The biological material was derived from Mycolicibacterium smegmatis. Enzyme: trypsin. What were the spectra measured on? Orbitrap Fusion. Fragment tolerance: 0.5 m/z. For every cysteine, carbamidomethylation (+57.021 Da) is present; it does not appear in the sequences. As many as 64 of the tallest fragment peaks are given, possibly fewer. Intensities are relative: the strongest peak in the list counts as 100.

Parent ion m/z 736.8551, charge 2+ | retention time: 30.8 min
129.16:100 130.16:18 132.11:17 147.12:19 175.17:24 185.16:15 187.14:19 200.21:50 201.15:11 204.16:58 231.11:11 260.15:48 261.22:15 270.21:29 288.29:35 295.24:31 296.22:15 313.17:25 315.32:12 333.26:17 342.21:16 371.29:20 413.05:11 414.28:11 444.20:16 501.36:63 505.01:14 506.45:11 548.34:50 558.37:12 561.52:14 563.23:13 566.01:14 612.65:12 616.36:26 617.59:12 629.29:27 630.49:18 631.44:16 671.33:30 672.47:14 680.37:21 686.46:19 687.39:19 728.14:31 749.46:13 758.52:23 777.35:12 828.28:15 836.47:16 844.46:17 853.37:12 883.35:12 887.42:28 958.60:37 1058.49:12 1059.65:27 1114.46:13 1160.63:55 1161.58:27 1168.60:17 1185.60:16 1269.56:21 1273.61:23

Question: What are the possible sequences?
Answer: TWANRPWNNEGK, 0.99

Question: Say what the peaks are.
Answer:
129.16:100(y1-H2O) 130.16:18(n/a) 132.11:17(n/a) 147.12:19(y1) 175.17:24(n/a) 185.16:15(n/a) 187.14:19(y2-NH3) 200.21:50(n/a) 201.15:11(n/a) 204.16:58(y2) 231.11:11(n/a) 260.15:48(a2) 261.22:15(n/a) 270.21:29(b2-H2O) 288.29:35(b2) 295.24:31(n/a) 296.22:15(n/a) 313.17:25(n/a) 315.32:12(n/a) 333.26:17(y3) 342.21:16(n/a) 371.29:20(n/a) 413.05:11(n/a) 414.28:11(n/a) 444.20:16(n/a) 501.36:63(n/a) 505.01:14(n/a) 506.45:11(n/a) 548.34:50(n/a) 558.37:12(n/a) 561.52:14(n/a) 563.23:13(n/a) 566.01:14(n/a) 612.65:12(n/a) 616.36:26(n/a) 617.59:12(n/a) 629.29:27(b5) 630.49:18(n/a) 631.44:16(n/a) 671.33:30(n/a) 672.47:14(n/a) 680.37:21(n/a) 686.46:19(y11^2+) 687.39:19(n/a) 728.14:31(precursor-H2O^2+) 749.46:13(n/a) 758.52:23(n/a) 777.35:12(n/a) 828.28:15(n/a) 836.47:16(n/a) 844.46:17(y7) 853.37:12(n/a) 883.35:12(n/a) 887.42:28(n/a) 958.60:37(n/a) 1058.49:12(n/a) 1059.65:27(n/a) 1114.46:13(y9) 1160.63:55(n/a) 1161.58:27(n/a) 1168.60:17(y10-NH3) 1185.60:16(y10) 1269.56:21(b10) 1273.61:23(n/a)

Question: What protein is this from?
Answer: SIMPL domain-containing protein (MSMEG_6215, A0R5J6), residues 90 to 101.

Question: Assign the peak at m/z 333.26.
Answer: m/z 333.26 is y3: the last 3 residues (EGK), charge 1+.